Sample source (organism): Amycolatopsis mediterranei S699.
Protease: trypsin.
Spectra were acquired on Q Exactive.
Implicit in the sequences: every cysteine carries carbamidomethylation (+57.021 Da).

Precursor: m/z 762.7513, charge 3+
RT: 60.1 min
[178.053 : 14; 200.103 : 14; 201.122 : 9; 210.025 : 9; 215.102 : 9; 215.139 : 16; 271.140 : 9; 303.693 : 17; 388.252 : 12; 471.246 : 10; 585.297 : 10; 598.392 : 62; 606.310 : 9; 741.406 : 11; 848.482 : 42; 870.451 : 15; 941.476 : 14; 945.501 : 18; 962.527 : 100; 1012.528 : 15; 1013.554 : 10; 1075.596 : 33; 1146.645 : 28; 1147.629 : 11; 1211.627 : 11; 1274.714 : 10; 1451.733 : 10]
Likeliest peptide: VDKVDLAEAAQAINSYPIAAVK
Chance of being right: 0.99
Calculated monoisotopic mass: 2285.2267 Da; Share of listed intensity explained: 80%; Taxon: Amycolatopsis mediterranei; Neutral mass: 2285.232 Da; Residues the ladder does not order: V1-D2, K3-A7, S15-Y16, P17-I18, A19-K22
Peak annotations: int AQ 200.103; b2 215.102; int AAQ 271.140; y4 388.252; b9++ 471.246; y6 598.392; b12++ 606.310; b7 741.406; y8 848.482; b8 870.451; b9 941.476; y9-NH3 945.501; y9 962.527; b10 1012.528; y10 1075.596; y11 1146.645; b12 1211.627; y12 1274.714